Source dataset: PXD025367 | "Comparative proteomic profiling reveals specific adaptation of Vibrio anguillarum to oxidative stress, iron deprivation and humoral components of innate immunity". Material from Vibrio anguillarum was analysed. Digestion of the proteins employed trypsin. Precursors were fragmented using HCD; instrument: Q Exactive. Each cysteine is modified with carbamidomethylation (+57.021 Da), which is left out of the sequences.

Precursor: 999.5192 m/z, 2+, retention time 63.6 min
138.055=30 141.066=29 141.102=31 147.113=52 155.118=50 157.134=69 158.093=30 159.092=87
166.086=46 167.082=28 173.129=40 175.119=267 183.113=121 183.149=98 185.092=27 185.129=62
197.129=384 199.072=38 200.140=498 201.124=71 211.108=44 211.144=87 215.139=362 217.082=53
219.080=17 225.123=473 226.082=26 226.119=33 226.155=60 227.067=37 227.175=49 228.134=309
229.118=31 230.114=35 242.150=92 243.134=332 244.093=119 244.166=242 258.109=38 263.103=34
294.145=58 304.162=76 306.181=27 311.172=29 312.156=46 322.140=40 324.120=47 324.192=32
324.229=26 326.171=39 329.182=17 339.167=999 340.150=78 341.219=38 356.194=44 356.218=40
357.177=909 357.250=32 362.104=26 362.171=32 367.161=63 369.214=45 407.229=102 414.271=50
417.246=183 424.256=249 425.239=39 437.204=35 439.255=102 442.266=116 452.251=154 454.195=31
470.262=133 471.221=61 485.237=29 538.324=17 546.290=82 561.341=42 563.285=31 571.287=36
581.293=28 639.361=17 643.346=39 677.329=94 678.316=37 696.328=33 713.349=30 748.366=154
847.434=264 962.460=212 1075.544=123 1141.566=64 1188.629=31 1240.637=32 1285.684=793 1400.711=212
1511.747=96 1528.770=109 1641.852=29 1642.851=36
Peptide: ELNIQDPLLDVAMELER [confident, 99%]
Modifications: none | Chemical formula: C86H144N22O30S | Theoretical neutral mass: 1997.0139 Da | Share of listed intensity explained: 73% | Bonds covered: 15 of 16
Explained peaks: 158.093 -> y1-17, 175.119 -> y1, 183.149 -> int PL-28, 200.140 -> int LN-28, 201.124 -> int LD-28, 211.144 -> int PL, 215.139 -> a2, 225.123 -> b2-18, 227.175 -> int LL, 228.134 -> int LN, 229.118 -> int LD, 242.150 -> int IQ, 243.134 -> b2, 244.093 -> int QD, 304.162 -> y2, 324.229 -> int PLL, 326.171 -> int DPL, 329.182 -> a3, 339.167 -> b3-18, 340.150 -> b3-17, 341.219 -> int LNI, 356.194 -> int NIQ, 357.177 -> b3, 417.246 -> y3, 439.255 -> int DPLL, 442.266 -> a4, 452.251 -> b4-18, 470.262 -> b4, 471.221 -> int NIQD, 538.324 -> int PLLDV, 546.290 -> y4, 581.293 -> b5-17, 643.346 -> y11^2, 677.329 -> y5, 713.349 -> b6, 748.366 -> y6, 847.434 -> y7, 962.460 -> y8, 1075.544 -> y9, 1188.629 -> y10, 1285.684 -> y11, 1400.711 -> y12, 1511.747 -> y13-17, 1528.770 -> y13, 1641.852 -> y14, 1642.851 -> y14 13C